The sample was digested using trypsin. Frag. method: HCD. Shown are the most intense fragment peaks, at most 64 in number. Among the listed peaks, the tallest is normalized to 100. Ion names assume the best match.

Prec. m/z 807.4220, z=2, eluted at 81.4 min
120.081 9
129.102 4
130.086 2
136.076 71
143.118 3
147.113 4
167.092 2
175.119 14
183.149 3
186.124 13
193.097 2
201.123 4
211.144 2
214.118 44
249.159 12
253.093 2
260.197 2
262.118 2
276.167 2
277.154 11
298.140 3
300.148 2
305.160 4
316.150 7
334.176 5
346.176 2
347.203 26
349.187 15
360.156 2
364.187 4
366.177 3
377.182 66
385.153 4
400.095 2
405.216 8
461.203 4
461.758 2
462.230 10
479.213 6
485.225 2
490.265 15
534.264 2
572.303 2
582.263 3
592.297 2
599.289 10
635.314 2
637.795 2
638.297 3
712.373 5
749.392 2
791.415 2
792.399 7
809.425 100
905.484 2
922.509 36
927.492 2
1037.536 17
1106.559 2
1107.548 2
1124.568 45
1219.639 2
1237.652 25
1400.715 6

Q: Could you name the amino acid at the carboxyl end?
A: Residue: arginine (R).

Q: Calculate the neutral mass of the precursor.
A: Neutral mass: 1612.829 Da; formula: (m/z − 1.00728) × 2.

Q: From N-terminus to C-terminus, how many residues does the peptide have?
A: The peptide is 14 residues long.

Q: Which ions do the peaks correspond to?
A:
y7+	809.425
Y immonium	136.076
b3+	377.182
y10+	1124.568
b2+	214.118
y8+	922.509
y3+	347.203
y11+	1237.652
y9+	1037.536
a3+	349.187
b4+	490.265
y1+	175.119
a2+	186.124
internal-LY-CO	249.159
internal-LY	277.154
y5+	599.289
y4+	462.230
y7++	405.216
internal-LSD	316.150
y7-NH3+	792.399
internal-YLSD	479.213
y12+	1400.715
y6+	712.373
internal-LS	201.123
internal-YLS	364.187
y5-NH3+	582.263
internal-LSD-H2O	298.140
internal-IP-CO	183.149
internal-LHD	366.177
y8-NH3+	905.484
internal-YLS-H2O	346.176
y10-H2O+	1106.559
internal-PLHDA	534.264
y11-H2O+	1219.639
y10-NH3+	1107.548
y8++	461.758
internal-IP	211.144
internal-HD	253.093
internal-PLHDAT	635.314
y7-H2O+	791.415
y2+	276.167

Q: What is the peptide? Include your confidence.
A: (+43.01)-GLYLSDIPLHDATR
Match probability: 99%

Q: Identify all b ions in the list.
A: b2, b3 and b4.

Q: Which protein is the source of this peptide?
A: Guanylate cyclase soluble subunit beta-1 (GUCY1B1, Q02153), residues 337 to 350.